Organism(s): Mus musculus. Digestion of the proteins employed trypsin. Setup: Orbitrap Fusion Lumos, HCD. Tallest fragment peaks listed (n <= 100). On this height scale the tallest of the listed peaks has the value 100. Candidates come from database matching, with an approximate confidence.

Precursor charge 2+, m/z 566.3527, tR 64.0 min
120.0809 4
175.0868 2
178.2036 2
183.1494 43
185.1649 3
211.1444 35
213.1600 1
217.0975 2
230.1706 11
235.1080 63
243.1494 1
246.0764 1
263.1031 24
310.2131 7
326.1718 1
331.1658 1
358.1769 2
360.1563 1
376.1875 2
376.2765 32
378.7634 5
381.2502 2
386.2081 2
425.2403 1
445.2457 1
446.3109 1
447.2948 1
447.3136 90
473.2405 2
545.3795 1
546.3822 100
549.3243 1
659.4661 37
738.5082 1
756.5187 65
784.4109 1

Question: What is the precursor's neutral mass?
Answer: 1130.691 Da, obtained as 2 × (m/z − 1.00728).

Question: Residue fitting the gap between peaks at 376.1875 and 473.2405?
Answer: Difference 97.0530, in line with proline (P) (residue mass 97.0528).

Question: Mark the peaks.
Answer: {"immonium F": 120.0809, "LP-CO internal": 183.1494, "LV-CO internal": 185.1649, "LP internal": 211.1444, "LV internal": 213.1600, "intact tag": 230.1706, "a2": 235.1080, "b2": 263.1031, "PLV internal": 310.2131, "b3-H2O": 358.1769, "b3": 376.1875, "y1": 376.2765, "y5++": 378.7634, "PLVA internal": 381.2502, "a4": 445.2457, "y2": 447.3136, "b4": 473.2405, "y3": 546.3822, "y4": 659.4661, "y5": 756.5187}

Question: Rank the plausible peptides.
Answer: DFLPLVAK[TMT6plex]
Match confidence: 99%
Next best: n/a

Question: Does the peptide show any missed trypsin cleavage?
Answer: No missed sites.

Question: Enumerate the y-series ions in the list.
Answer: y1, y2, y3, y4 and y5.